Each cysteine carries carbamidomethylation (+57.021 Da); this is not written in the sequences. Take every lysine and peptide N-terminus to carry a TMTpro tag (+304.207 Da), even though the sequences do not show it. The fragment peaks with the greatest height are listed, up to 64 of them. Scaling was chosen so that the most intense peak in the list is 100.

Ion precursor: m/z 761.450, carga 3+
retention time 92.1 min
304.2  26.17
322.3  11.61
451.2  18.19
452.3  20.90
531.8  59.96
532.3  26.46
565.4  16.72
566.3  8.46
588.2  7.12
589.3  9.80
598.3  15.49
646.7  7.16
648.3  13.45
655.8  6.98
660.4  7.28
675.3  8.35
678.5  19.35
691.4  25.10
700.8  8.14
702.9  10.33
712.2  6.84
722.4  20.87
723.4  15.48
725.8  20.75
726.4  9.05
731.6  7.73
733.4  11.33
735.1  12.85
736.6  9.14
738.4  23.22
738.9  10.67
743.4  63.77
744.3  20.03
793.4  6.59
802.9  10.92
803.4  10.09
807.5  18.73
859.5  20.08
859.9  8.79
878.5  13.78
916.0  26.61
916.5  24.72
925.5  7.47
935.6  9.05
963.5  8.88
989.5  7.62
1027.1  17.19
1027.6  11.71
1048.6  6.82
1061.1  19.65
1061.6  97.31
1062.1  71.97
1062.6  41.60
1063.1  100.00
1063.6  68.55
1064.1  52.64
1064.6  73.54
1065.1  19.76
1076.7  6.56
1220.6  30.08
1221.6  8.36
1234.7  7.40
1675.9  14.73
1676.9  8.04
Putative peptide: FLLEAGLGDVAVADRK
Certainty: 0.65
Alternatives: FLLEAGIGDVAVADRK [0.30]
Neutral mass: 2281.328 Da
Annotated peaks, assuming the first: y2^2+ at 304.2, y1 at 451.2, b1 at 452.3, y7^2+ at 531.8, b2 at 565.4, y8^2+ at 589.3, b3 at 678.5, y11^2+ at 702.9, y3 at 722.4, b12-H2O^2+ at 736.6, y12^2+ at 738.4, y4 at 793.4, y13^2+ at 802.9, b4 at 807.5, y14^2+ at 859.5, b5 at 878.5, y15^2+ at 916.0, b6 at 935.6, y6 at 963.5, b7 at 1048.6, y7 at 1062.6, b9 at 1220.6, b9 isotope at 1221.6, y9 at 1234.7, b14 at 1675.9, b14 isotope at 1676.9

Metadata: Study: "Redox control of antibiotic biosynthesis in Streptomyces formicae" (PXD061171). Species: Streptomyces formicae. Peptides were generated by digestion with trypsin. The instrument in this experiment was Orbitrap Eclipse; ions were fragmented by CID. Low-resolution MS/MS; allow 0.5 m/z on fragment masses.